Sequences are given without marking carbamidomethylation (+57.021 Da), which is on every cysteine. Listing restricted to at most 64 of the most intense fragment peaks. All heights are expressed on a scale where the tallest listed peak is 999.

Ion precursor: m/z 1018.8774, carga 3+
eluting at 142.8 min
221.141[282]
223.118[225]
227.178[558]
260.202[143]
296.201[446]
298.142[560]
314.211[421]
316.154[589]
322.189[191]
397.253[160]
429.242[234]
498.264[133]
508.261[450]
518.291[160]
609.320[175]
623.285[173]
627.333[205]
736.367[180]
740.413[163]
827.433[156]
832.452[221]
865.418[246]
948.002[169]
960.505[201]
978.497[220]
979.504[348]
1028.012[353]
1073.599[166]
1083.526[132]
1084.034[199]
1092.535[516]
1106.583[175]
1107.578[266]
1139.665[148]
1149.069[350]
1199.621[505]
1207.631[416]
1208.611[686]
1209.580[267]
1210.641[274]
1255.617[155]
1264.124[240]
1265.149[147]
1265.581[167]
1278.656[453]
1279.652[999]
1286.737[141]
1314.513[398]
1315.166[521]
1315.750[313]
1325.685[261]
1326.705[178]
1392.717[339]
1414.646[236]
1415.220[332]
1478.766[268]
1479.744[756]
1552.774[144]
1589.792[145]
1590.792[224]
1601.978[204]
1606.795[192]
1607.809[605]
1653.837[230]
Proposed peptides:
  ILSLTETIECLQTNIDHLQSQVEELK: confident
Mods: only the fixed ones; Formula: C131H220N34O47S; Explained intensity: 32%; Bonds covered: 17 of 25; Organism: Homo sapiens; Residues whose order the peaks leave open: L4-T5, L11-Q12, N14-I15, S20-V22, L25-K26
Peak labels: b2 227.178, y18++ 1092.535, y20++ 1199.621, b3-H2O 296.201, b3 314.211, y17++ 1028.012, y19++ 1149.069, y10 1210.641, y11 1325.685, y21++ 1264.124, y14 1653.837, y7 832.452, y8 960.505, y18-NH3++ 1084.034, y16++ 948.002, y9 1073.599, b7-H2O 740.413, y4 518.291, y14++ 827.433, y21-NH3++ 1255.617, y13 1552.774, y2 260.202, y18-H2O++ 1083.526
Likely interfering peptide: DSLIQSLATQLELDGFER/2 at m/z 1018.04, with b3 316.154, y5 623.285, y6 736.367, y8 978.497, y13 1478.766

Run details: Species of origin: Homo sapiens. Experimental condition: strain: HK-2; material: cells; treatment: sodium oxalate. Enzyme used for proteolysis: trypsin. Instrument = Q Exactive; fragmentation = HCD.